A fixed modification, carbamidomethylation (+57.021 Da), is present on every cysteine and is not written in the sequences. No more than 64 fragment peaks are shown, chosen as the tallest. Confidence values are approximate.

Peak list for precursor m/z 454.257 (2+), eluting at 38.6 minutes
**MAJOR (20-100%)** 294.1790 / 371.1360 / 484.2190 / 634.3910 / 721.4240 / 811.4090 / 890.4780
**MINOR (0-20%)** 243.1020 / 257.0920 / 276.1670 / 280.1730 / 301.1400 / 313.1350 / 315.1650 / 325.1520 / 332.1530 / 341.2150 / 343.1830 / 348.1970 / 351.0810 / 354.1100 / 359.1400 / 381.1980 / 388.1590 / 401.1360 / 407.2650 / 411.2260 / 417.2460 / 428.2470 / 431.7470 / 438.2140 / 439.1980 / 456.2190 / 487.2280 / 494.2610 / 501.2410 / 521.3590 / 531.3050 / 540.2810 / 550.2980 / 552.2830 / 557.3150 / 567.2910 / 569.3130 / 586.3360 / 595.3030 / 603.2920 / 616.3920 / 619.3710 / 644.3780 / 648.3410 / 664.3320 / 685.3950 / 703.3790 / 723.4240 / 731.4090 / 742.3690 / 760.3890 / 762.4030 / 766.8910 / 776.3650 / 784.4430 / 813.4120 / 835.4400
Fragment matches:
mz,ion
294.18,y2 +FK
407.27,y3 +I
634.39,y5 +NL
721.42,y6 +S
388.16,b3 +WSN
501.24,b4 +L
276.17,y2-H2O
371.14,b3-NH3
484.22,b4-NH3
315.17,int. SNL
341.22,int. NLI
428.25,int. SNLI
Candidate: WSNLIFK (secure, 99%)
Modifications: none; Formula: C45H66N10O10; Explained intensity: 47%; Bond coverage: 5 of 6; Neutral mass: 906.499 Da; Order not fixed by the main ion series: F6-K7

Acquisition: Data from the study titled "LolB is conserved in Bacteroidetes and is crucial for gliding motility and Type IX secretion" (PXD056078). The biological material was derived from Flavobacterium johnsoniae. Protease: trypsin. The measurements were made on timsTOF Pro.